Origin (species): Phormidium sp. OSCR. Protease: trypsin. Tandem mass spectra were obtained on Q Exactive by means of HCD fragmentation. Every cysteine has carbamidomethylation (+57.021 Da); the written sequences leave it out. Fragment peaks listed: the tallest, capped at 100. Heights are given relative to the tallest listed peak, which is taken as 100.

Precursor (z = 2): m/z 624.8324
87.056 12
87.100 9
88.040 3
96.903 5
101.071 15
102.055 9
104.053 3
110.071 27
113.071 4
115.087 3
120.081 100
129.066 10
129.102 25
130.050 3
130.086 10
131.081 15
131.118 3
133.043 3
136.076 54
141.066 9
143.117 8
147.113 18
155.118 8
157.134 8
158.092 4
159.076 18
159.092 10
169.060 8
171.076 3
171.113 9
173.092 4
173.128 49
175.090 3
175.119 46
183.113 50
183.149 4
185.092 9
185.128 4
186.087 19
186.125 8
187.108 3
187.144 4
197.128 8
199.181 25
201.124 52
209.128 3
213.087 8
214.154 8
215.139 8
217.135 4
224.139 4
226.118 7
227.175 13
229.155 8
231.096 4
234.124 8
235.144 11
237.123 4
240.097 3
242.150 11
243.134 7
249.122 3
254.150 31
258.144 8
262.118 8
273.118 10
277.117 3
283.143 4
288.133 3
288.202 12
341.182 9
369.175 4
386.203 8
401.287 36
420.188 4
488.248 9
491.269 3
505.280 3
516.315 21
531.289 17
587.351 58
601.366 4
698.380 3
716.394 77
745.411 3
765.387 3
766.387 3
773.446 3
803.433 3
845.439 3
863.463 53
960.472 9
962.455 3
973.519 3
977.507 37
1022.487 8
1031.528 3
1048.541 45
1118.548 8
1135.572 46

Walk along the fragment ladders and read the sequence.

The precursor ion at m/z 624.8324 carries charge 2+, so its neutral mass is 1247.650 Da.

y ions, from the C-terminus, starting at water plus a proton (19.018):
y1 175.119: +156.101 = R
y2 288.202: +113.083 = L/I
y3 401.287: +113.085 = L/I
y4 516.315: +115.028 = D
y5 587.351: +71.036 = A
y6 716.394: +129.043 = E
y7 863.463: +147.069 = F
y8 977.507: +114.044 = N
y9 1048.541: +71.034 = A
y10 1135.572: +87.031 = S
Whole peptide (MH+) minus the last y ion: 113.09 = L/I

b series, read from the N-terminus, beginning at a proton (1.007):
b2 201.124: +200.117 = possibly L/I + S, or T + V
b4 386.203: +185.079 = possibly A + N, or G + Q

With a calculated mass of 1247.651 Da, ISANFEADLLR is the matched peptide. Note that the steps do not separate L from I.

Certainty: near certain, 99%
Matched peaks: {"120.08": "imm(F)", "716.39": "y6", "587.35": "y5", "863.46": "y7", "201.12": "b2", "183.11": "b2-H2O", "173.13": "a2", "175.12": "y1", "1135.57": "y10", "1048.54": "y9", "977.51": "y8", "401.29": "y3", "254.15": "b3-H2O", "199.18": "int. LL-CO", "516.32": "y4", "186.09": "int. AN", "159.08": "int. SA", "131.08": "int. SA-CO", "227.18": "int. LL", "288.20": "y2", "87.06": "imm(N)", "273.12": "int. SAN", "102.06": "imm(E)", "960.47": "y8-NH3", "141.07": "int. SA-H2O", "1118.55": "y10-NH3", "234.12": "int. NF-CO", "262.12": "int. NF", "386.20": "b4", "158.09": "y1-NH3", "369.18": "b4-NH3", "420.19": "int. SANF", "88.04": "imm(D)", "277.12": "int. FE", "698.38": "y6-H2O", "249.12": "int. FE-CO"}